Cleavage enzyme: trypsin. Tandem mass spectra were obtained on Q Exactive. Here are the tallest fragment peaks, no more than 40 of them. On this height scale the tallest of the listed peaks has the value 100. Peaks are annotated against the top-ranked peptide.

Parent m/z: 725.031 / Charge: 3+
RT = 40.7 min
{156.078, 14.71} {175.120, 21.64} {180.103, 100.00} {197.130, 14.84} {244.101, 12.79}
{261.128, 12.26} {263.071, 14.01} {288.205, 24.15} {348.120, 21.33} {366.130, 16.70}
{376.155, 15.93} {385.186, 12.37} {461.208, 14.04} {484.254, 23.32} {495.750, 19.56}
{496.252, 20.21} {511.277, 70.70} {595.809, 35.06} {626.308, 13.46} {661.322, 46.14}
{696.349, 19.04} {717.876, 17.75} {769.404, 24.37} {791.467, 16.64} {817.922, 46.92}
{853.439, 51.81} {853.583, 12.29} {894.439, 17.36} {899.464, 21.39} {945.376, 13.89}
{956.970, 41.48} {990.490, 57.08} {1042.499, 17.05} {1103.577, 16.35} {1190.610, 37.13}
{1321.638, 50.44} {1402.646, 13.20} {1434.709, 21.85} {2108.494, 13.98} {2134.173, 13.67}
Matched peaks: y1 (175.120), y4 (511.277), y5 (626.308), y7 (853.439), y8 (990.490), y8++ (495.750), y9 (1103.577), y10 (1190.610), y10++ (595.809), y11 (1321.638), y11++ (661.322), y12++ (717.876), y14++ (817.922), y15++ (899.464), y16++ (956.970), b2 (261.128), b3 (376.155), b2-CH4SO (197.130), internal M[+15.9949]D (263.071), internal DYS-H2O (348.120), internal DYS (366.130), y8++ M+1 (496.252)
Potential peptides:
1) IM[+15.9949]DYSLLMSIHNIDHAQR: 99%
Elemental formula: C93H149N27O29S2; Calculated mass: 2172.0456 Da; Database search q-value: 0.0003